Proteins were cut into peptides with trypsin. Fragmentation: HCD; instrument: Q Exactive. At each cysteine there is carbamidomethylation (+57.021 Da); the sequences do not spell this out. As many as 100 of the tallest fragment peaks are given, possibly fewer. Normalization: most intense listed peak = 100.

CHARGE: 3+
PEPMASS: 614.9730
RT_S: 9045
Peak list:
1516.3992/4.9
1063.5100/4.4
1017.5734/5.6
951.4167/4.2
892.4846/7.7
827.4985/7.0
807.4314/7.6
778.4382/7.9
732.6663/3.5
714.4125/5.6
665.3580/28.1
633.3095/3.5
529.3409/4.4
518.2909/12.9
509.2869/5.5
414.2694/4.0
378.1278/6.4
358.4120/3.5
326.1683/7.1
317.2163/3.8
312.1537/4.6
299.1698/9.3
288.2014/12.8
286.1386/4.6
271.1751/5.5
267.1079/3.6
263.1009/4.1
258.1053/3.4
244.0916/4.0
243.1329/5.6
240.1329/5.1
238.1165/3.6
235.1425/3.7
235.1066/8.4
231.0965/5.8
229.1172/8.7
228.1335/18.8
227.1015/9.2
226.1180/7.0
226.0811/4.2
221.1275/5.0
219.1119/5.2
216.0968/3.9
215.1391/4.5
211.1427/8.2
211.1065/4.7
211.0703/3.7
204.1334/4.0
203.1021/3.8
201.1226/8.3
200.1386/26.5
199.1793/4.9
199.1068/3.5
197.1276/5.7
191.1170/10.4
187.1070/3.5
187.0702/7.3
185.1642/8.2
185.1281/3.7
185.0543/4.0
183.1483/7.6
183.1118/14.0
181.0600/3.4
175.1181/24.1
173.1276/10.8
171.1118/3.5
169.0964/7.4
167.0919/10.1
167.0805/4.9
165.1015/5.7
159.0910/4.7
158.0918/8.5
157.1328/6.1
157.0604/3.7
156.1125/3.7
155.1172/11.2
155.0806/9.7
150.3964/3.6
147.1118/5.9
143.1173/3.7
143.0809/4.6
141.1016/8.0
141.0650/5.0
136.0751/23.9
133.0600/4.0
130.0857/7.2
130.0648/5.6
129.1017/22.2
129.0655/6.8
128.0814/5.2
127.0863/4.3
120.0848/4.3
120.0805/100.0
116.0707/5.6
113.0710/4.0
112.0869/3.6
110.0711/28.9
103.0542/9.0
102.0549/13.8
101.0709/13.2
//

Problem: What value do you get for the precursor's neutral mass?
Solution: By the relation M = (m/z − 1.00728) × 3, M is 1841.897 Da.

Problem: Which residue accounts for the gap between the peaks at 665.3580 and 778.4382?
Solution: Delta = 113.0802; match: leucine or isoleucine (L/I) (residue mass 113.0841).

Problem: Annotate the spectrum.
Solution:
120.0805 → imm. F
665.3580 → y5
200.1386 → a2
175.1181 → y1
228.1335 → b2
102.0549 → imm. E
101.0709 → imm. Q
518.2909 → y4
288.2014 → y2
299.1698 → b3
158.0918 → y1-NH3
778.4382 → y6
892.4846 → y7
378.1278 → internal FDD
271.1751 → a3
211.1065 → b2-NH3
951.4167 → b8
112.0869 → imm. R-NH3
633.3095 → y10-NH3^2+

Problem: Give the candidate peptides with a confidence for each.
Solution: NLAFDDFQNLFTELR
Confidence in the match: 99%
Close rivals: none found

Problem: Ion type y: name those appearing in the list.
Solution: y1, y2, y4, y5, y6 and y7.

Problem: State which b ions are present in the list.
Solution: b2, b3 and b8.

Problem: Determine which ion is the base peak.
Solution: Assignment for m/z 120.0805: imm. F, i.e. the immonium ion of phenylalanine.

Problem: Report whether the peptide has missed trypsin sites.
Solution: None were missed.